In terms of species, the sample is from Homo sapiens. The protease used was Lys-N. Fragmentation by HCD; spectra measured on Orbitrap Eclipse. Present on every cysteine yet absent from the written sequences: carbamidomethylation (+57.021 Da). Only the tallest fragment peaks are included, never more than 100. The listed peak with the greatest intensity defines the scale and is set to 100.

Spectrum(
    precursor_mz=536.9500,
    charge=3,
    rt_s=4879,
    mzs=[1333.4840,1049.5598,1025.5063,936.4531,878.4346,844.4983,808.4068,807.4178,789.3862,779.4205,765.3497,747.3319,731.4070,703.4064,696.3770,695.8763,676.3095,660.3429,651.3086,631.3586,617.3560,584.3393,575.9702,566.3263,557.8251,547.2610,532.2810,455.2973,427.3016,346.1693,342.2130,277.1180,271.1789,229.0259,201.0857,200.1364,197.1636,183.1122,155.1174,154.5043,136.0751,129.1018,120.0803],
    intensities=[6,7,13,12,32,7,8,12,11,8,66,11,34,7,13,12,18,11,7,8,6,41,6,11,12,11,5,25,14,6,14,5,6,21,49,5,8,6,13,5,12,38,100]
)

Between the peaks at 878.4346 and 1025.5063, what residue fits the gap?
A difference of 147.0717 is observed; it matches phenylalanine (F), residue mass 147.0684.

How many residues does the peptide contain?
It contains 14 residues.

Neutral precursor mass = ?
The neutral mass is 1607.828 Da, from (m/z − 1.00728) × 3.

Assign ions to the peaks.
651.3086 (y5) | 765.3497 (y6) | 878.4346 (y7) | 1025.5063 (y8) | 200.1364 (b2) | 271.1789 (b3) | 342.2130 (b4) | 455.2973 (b5) | 584.3393 (b6) | 731.4070 (b7) | 844.4983 (b8) | 557.8251 (b10(2+)) | 631.3586 (b11(2+)) | 695.8763 (b12(2+)) | 201.0857 (y2-H2O) | 183.1122 (b2-NH3) | 566.3263 (b6-H2O) | 427.3016 (a5) | 277.1180 (internal EF) | 547.2610 (internal NRFE) | 120.0803 (F immonium) | 696.3770 (b12(2+)+i)

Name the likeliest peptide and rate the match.
- KAAALEFLNRFEEA - firm, 99%